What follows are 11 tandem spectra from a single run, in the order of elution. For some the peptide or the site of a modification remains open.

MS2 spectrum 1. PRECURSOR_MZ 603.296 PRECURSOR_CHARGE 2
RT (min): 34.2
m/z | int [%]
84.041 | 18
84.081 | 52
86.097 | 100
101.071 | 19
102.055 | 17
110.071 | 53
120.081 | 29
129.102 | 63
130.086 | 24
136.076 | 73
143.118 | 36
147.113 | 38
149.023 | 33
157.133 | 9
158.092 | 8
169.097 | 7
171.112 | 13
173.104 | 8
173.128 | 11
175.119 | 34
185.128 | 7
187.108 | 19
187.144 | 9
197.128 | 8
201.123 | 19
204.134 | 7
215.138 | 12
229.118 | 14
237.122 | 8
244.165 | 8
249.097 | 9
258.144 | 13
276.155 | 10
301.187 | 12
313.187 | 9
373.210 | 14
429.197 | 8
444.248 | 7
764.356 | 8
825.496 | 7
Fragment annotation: y1 +K = 147.113; y2 +E = 276.155; b2 +AV = 171.112; y1-18 = 129.102; y1-17 = 130.086; a2 = 143.118; a3 = 258.144; internal QAL = 313.187; Imm-K-17 = 84.081; Imm-L/I = 86.097; Imm-Q = 101.071; Imm-E = 102.055
Proposed peptides: {"AVDC[+57.0215]ATQALEK": "uncertain, 55%"}

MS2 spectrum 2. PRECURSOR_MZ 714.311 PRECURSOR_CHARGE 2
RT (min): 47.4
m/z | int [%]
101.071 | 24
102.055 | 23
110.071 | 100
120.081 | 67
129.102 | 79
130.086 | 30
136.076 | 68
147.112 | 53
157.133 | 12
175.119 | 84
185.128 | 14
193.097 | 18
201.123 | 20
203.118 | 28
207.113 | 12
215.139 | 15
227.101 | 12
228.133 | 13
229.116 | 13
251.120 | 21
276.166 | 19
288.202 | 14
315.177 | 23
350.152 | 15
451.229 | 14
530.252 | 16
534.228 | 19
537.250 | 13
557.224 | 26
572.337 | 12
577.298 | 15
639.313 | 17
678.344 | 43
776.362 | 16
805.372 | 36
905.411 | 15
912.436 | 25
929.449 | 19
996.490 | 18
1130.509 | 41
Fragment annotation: none
Proposed peptides: not identified

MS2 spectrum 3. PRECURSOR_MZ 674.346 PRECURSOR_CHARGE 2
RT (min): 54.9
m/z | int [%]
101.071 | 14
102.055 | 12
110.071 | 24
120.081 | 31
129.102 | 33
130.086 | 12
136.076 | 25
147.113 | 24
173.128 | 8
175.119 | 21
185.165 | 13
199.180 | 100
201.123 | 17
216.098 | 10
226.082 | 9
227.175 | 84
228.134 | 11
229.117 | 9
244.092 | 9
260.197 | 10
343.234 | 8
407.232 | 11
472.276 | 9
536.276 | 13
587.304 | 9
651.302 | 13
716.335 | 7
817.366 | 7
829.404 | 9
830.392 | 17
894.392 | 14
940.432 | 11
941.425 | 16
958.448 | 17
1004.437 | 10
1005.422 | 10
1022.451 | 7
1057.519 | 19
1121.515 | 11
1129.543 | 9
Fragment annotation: y1 +K = 147.113; y2 +I = 260.197; y3 +M[+15.9949] = 407.232; y4 +E = 536.276; y5 +D = 651.302; y7 +N[+0.9840]Q = 894.392; y8 +Q = 1022.451; y9 +V = 1121.515; b2 +LL = 227.175; y1-18 = 129.102; y1-17 = 130.086; y3-64 = 343.234; y4-64 = 472.276; y5-64 = 587.304; y7-64 = 830.392; y8-64 = 958.448; y8-18 = 1004.437; y8-17 = 1005.422; y9-64 = 1057.519; a2 = 199.180; internal QN[+0.9840]-28 = 216.098; internal VQ = 228.134; internal QN[+0.9840] = 244.092; Imm-Q = 101.071; Imm-E = 102.055
Proposed peptides: {"LLVQN[+0.9840]QDEM[+15.9949]IK": "favoured, 70%", "LLVQNQ[+0.9840]DEM[+15.9949]IK": "outside chance, 25%"}
The peaks do not settle the modification site.

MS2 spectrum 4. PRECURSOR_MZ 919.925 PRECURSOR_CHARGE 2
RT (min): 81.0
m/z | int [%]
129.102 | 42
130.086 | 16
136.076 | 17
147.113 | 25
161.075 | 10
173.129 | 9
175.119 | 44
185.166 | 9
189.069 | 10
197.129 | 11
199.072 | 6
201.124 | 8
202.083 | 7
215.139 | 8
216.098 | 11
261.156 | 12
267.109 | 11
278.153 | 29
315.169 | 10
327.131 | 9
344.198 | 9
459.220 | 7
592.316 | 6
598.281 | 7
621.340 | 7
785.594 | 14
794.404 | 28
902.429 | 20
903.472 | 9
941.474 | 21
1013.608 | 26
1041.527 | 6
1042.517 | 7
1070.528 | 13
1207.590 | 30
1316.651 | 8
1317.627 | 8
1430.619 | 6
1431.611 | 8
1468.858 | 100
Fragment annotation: y1 +K = 147.113; y2 +M = 278.153; y5 +NSI = 592.316; y8 +TTF = 941.474; y9 +E = 1070.528; y10 +H = 1207.590; b2 +GM = 189.069; y1-18 = 129.102; y1-17 = 130.086; b14-18 = 1430.619; a2 = 161.075; internal SAG = 216.098; internal NSI = 315.169; b14-18 iso1 = 1431.611
Proposed peptides: {"GMESAGVHETTFNSIMK": "probable, 90%"}

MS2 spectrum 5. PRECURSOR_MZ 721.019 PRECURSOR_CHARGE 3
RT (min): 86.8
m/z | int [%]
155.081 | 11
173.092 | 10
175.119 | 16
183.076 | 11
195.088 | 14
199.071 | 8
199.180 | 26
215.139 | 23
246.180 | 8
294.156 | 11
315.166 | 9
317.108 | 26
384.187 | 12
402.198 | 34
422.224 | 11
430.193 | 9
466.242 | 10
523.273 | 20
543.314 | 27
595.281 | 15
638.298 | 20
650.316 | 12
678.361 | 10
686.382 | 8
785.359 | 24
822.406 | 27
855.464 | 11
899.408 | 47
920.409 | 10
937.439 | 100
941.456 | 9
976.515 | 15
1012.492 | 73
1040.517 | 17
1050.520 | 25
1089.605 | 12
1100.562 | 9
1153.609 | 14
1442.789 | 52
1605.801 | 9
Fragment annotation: y6 = 650.316; b2 +GH = 195.088; b3 +V = 294.156; b7 = 678.361; y3-18 = 315.166
Proposed peptides: {"GHVVGIDLGTTNSC[+57.0215]VAVM[+15.9949]EGK selected as M+1": "uncertain, 55%"}

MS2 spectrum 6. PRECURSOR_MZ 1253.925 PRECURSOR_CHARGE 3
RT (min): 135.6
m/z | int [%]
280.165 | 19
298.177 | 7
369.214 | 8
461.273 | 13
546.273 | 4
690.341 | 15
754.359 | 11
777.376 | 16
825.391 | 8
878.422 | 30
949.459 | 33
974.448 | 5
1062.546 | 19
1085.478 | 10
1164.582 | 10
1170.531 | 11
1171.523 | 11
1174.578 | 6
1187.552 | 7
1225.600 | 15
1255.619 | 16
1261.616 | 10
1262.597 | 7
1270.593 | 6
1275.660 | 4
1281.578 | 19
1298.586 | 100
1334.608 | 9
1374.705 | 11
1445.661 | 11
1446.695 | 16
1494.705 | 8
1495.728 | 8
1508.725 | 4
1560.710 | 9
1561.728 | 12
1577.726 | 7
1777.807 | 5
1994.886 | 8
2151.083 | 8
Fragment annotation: y4 = 461.273; y7 +GGD = 690.341; y8 +S = 777.376; y9 +T = 878.422; y10 +A = 949.459; y11 +L = 1062.546; y12 +Y = 1225.600; y15 +N[+0.9840]GY = 1560.710; y19 = 1994.886; b5 = 546.273; b7 +AH = 754.359; b12 = 1170.531; b13 +Q = 1298.586; b15 +PV = 1494.705; b13-17 = 1281.578; b16-18 = 1577.726; b17-17^2 = 825.391; a13 = 1270.593; internal PVT-18 = 280.165; internal PVT = 298.177; internal PVTA = 369.214
Proposed peptides: {"NVANFAHGSGTNQPVTAVAFSEN[+0.9840]GYYLATSGGDSQVK": "favoured, 75%"}

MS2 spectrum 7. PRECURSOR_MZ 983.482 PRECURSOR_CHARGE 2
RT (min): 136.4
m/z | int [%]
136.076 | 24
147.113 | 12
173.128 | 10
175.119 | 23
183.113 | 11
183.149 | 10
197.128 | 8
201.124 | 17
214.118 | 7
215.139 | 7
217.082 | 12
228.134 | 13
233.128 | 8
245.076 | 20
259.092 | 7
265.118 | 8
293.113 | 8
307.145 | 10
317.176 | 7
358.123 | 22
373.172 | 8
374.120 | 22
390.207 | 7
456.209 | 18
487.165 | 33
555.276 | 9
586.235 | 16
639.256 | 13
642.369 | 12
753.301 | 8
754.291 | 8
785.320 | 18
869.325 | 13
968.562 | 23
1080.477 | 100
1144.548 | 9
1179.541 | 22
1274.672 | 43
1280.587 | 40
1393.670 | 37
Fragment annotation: y1 +R = 175.119; y3 +SQ = 390.207; y9 = 1080.477; y10 +V = 1179.541; y11 +T = 1280.587; y12 +I = 1393.670; b2 +TV = 201.124; b2-18 = 183.113; b5-18 = 456.209; b6-18 = 555.276; a2 = 173.128; internal VP = 197.128; internal IT = 215.139; internal VSDA = 373.172; Imm-Y = 136.076
Proposed peptides: {"TVSDAVITVPAYFN[-17.0265]DSQR": "outside chance, 35%"}

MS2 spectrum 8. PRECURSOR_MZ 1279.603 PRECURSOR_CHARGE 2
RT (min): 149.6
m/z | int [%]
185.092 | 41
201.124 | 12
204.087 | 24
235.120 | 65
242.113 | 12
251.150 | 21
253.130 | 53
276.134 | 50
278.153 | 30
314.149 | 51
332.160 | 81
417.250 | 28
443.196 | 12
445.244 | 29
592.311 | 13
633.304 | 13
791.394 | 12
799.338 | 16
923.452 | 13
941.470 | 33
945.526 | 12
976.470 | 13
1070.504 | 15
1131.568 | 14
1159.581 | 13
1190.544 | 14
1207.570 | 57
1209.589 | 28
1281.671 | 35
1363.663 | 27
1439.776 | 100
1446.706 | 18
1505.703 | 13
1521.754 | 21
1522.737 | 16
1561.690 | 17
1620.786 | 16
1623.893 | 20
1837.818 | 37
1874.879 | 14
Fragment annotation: y2 +MK = 278.153; y5 +NSI = 592.311; y8 +TTF = 941.470; y9 +E = 1070.504; y10 +H = 1207.570; y12 +GV = 1363.663; y14 +SA = 1521.754; y18^2 = 976.470; b2 +FQ = 276.134; y8-18 = 923.452; y10-17 = 1190.544; b4-17 = 443.196; internal PSF-18 = 314.149; internal PSF = 332.160; internal PSFL = 445.244; internal PSFLGM = 633.304
Proposed peptides: {"FQPSFLGMESAGVHETTFNSIMK": "probable, 90%"}

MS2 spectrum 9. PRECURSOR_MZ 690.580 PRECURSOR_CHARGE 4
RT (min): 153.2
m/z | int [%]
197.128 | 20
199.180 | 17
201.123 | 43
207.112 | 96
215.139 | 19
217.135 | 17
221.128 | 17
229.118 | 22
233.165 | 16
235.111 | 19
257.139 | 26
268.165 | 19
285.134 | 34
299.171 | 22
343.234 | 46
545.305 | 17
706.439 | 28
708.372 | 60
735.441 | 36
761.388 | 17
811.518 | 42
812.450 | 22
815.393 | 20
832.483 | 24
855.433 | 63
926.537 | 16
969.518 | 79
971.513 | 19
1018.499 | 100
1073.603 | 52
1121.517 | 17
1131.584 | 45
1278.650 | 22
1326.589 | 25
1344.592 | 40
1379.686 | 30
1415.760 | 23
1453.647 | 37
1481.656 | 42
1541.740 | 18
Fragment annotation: y4 = 545.305; y5 +Y = 708.372; y6 +F = 855.433; y7 +Y = 1018.499; y8 +I = 1131.584; y9 +F = 1278.650; b2 +HF = 285.134; b11 = 1344.592; b12 +H = 1481.656; b11-18 = 1326.589; a2 = 257.139
Proposed peptides: {"HFGSYVTH[+57.0215]ETQHFIYFYLQER": "outside chance, 25%", "HFGSYVTHE[+57.0215]TQHFIYFYLQER": "outside chance, 10%"}
The peaks do not settle the modification site.

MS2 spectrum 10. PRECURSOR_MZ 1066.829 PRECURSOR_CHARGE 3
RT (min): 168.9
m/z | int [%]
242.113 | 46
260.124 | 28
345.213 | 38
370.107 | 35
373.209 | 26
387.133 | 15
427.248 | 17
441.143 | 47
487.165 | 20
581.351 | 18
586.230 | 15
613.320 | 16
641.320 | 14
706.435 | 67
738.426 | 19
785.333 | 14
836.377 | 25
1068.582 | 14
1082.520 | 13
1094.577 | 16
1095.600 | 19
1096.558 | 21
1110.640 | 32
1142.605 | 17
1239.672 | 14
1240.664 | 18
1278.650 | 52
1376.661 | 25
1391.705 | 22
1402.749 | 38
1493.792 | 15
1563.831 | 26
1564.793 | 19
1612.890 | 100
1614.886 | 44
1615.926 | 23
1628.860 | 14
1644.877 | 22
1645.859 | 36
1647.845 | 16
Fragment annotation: y10 = 1096.558; y16-17^2 = 836.377
Proposed peptides: {"ESHYGYVYAVSGPVVTASSM[+15.9949]AGSAMYELVR selected as M+1": "outside chance, 35%"}

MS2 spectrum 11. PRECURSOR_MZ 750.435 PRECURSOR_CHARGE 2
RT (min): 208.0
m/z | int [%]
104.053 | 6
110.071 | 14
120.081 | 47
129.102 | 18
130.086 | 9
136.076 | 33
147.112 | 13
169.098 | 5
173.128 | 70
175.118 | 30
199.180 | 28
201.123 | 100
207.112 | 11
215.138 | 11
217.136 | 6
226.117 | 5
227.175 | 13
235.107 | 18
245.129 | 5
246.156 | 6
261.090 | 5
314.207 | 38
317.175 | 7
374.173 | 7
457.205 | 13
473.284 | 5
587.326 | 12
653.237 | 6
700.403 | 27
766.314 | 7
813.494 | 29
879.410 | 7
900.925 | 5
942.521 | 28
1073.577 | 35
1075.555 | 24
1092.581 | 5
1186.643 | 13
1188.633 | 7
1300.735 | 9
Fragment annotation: none
Proposed peptides: not identified

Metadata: Biological source: Schistosoma mansoni. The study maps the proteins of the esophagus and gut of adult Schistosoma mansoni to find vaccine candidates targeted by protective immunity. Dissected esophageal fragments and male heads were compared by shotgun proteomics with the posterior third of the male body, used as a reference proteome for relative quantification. Recorded for this sample: material: male head; time: adult, 45 days after mouse infection; sex: male. The proteins were cleaved with trypsin.